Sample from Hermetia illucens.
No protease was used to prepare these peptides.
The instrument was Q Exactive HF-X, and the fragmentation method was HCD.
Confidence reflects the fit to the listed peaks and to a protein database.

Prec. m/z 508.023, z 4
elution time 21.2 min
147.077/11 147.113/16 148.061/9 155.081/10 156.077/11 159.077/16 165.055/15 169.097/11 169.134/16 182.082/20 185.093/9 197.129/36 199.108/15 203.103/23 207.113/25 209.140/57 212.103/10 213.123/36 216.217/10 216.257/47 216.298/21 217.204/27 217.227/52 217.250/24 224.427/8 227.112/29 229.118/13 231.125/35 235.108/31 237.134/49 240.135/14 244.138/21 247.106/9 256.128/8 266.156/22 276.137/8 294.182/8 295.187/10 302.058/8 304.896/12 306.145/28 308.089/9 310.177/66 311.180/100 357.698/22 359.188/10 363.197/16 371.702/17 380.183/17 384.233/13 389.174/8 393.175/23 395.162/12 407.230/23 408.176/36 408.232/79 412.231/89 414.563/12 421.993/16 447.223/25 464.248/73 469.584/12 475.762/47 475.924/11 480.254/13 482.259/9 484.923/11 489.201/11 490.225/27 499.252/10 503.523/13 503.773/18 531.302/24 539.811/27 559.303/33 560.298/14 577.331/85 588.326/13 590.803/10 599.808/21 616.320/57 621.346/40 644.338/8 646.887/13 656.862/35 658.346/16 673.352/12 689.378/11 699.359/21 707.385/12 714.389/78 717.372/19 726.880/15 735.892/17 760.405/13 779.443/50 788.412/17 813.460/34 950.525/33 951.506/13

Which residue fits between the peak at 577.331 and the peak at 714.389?
Gap 137.058: histidine (H), residue mass 137.059.

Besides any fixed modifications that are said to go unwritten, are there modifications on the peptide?
No reportable modification.

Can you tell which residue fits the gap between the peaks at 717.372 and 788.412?
The observed gap, 71.040, agrees with the residue mass of alanine (A), 71.037.

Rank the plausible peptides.
1. SRPAFGTAYKHVHLTTRS | 99%

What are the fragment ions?
412.231 b4
577.331 y5
714.389 y6
464.248 y4
616.320 b6
209.140 internal-HV-CO
237.134 internal-HV
475.762 y8++
621.346 y10++
656.862 y11++
813.460 y7
559.303 b5
950.525 y8
235.108 internal-AY
227.112 b2-NH3
306.145 internal-FGT
539.811 y9++
447.223 y4-NH3
207.113 internal-AY-CO
531.302 y9-NH3++
393.175 internal-GTAY
203.103 internal-TT
407.230 y7++
357.698 y6++
244.138 b2
699.359 b7-H2O
599.808 b11-H2O++
717.372 b7
503.773 precursor-NH3++++
735.892 y13++
788.412 b8
363.197 y3
159.077 internal-GT
658.346 b12++
726.880 b13++
560.298 y5-NH3
384.233 a4
503.523 precursor-H2O++++
588.326 a6
707.385 y12++
414.563 y10+++
689.378 a7
169.097 internal-PA
484.923 b13+++
359.188 b7++
185.093 internal-TT-H2O

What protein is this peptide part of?
Yellow-e (HERILL_LOCUS13181, A0A7R8V2Z5), residues 480 to 497.

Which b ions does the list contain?
b2, b4, b5, b6, b7, b8, b12 and b13.